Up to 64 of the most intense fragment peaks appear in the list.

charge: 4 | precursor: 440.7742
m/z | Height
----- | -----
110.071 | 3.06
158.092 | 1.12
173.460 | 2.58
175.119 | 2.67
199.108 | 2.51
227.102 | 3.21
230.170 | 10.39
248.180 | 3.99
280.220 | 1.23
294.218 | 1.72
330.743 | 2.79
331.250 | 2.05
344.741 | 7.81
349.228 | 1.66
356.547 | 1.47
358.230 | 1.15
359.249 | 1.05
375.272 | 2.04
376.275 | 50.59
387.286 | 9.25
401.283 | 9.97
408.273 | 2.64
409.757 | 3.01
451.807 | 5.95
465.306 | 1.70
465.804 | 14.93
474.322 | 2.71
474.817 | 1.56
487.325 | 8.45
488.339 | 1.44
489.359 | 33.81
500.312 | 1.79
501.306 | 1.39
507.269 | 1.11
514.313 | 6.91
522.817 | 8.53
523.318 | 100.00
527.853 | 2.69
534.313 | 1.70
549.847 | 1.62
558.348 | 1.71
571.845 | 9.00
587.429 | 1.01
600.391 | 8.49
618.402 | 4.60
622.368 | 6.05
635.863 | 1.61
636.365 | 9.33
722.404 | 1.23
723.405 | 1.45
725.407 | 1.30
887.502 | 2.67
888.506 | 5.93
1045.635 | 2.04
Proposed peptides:
#1 (tmt)-K(tmt)TIEDPEIK(tmt), 99%
Error: -1.3 ppm; Matched intensity: 74%; Protein: ERBB-3 BINDING PROTEIN 1 (EBP1, Q96327); Position in protein: 341-349; Precursor neutral mass: 1759.068 Da
Peak labels: internal PE-CO at 199.108, internal PE at 227.102, cleaved tag at 230.170, b1²⁺ at 294.218, b2²⁺ at 344.741, y4-H2O²⁺ at 349.228, y4²⁺ at 358.230, y1-NH3 at 359.249, y1 at 376.275, b3²⁺ at 401.283, b4²⁺ at 465.804, y2 at 489.359, b5-H2O²⁺ at 514.313, b5²⁺ at 523.318, b6²⁺ at 571.845, b1 at 587.429, y3-H2O at 600.391, y3 at 618.402, b7²⁺ at 636.365, b5 at 1045.635

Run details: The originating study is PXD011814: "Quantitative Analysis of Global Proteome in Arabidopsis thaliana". Sample species: Arabidopsis thaliana. Sample conditions: material: seedling. enzyme=trypsin. The instrument in this experiment was Q Exactive; ions were fragmented by HCD.